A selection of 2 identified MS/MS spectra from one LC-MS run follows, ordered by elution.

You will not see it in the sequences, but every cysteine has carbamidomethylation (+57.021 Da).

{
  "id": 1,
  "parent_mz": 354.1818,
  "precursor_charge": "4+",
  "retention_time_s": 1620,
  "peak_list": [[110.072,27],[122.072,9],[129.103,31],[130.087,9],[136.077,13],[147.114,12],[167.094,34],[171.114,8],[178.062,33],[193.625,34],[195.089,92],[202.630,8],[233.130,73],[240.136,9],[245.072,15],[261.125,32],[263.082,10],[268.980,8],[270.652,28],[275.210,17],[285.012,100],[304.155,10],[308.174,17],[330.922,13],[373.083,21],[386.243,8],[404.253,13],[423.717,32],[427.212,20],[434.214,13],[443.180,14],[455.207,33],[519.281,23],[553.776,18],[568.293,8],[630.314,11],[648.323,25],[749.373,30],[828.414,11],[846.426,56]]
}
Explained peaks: y1 at 147.114, y2 at 275.210, y3 at 404.253, y3++ at 202.630, y4 at 519.281, y5 at 648.323, y6 at 749.373, y7 at 846.426, y7++ at 423.717, y9++ at 553.776, y11+++ at 434.214, b2 at 171.114, b3 at 308.174, b5 at 568.293, y1-H2O at 129.103, y1-NH3 at 130.087, y3-H2O at 386.243, y3-H2O++ at 193.625, y5-H2O at 630.314, y7-H2O at 828.414, GH-CO internal at 167.094, GH internal at 195.089, PY-CO internal at 233.130, PY internal at 261.125, PTED internal at 443.180, GHPY internal at 455.207, immonium H at 110.072, immonium Y at 136.077
Sequences that fit:
1. IGHPYPTEDEKK [0.99]
Mass error: +3.2 ppm
Source protein: Homeobox protein PKNOX1 (PKNOX1, P55347)
Measured neutral mass: 1412.698 Da

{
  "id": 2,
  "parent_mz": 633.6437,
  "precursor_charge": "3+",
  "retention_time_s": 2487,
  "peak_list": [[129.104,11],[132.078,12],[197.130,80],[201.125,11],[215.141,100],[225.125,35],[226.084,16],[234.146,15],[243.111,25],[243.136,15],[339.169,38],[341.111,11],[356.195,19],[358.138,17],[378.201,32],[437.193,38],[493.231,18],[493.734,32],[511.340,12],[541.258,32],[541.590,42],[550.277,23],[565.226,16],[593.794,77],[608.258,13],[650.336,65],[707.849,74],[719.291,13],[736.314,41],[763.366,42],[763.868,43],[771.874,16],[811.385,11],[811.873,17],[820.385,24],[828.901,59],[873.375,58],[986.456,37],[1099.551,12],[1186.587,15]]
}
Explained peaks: y2 at 234.146, y4 at 378.201, y5 at 493.231, y6 at 608.258, y7 at 736.314, y8 at 873.375, y8++ at 437.193, y9 at 986.456, y9++ at 493.734, y10 at 1099.551, y10++ at 550.277, y11 at 1186.587, y11++ at 593.794, y12++ at 650.336, y13++ at 707.849, y14++ at 771.874, y15++ at 828.901, b2 at 243.136, y1-H2O at 129.104, y7-NH3 at 719.291, y14-NH3++ at 763.366, y15-NH3++ at 820.385, b2-H2O at 225.125, b3-H2O at 339.169, a2 at 215.141, LS internal at 201.125, NQ internal at 243.111, LNQ internal at 356.195, NQD internal at 358.138, y14-NH3++ isotope at 763.868
Sequences that fit:
1. Q(deam)LNQDLSILHQDDGSSK [0.98]
Mass error: +4.0 ppm
Source protein: Homeobox protein PKNOX1 (PKNOX1, P55347)
Measured neutral mass: 1897.909 Da

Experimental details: Derived from Homo sapiens. Fragmentation: HCD.